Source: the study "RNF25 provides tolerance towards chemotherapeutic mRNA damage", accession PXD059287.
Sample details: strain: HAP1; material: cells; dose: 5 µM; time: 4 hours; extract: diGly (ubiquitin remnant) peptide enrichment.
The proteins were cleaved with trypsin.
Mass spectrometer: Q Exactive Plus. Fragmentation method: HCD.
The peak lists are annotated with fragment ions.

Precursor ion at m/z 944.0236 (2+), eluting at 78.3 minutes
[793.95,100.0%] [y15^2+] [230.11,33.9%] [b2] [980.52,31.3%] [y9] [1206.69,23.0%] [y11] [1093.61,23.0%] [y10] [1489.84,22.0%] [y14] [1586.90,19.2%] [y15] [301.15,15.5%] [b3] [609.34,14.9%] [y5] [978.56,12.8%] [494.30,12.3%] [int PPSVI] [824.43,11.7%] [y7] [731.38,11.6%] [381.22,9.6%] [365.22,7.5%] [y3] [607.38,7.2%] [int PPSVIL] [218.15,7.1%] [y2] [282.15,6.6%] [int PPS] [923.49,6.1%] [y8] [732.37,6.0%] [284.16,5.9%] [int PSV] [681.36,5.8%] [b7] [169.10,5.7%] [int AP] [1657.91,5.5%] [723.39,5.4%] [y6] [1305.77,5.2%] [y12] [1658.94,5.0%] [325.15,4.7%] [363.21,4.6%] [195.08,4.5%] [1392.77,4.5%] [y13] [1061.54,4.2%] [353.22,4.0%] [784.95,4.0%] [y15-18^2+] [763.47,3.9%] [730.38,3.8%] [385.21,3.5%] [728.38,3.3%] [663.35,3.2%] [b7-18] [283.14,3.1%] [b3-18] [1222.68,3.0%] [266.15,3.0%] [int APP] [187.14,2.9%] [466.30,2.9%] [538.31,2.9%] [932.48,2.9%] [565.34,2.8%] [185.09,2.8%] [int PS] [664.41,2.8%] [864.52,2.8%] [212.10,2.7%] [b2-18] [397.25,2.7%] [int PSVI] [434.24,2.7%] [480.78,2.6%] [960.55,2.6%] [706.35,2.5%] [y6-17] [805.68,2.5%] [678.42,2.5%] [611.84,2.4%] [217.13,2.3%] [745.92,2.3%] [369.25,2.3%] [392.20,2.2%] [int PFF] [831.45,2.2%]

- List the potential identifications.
  TQAPPSVILGVTNPFFAK
ID confidence: firm, 99%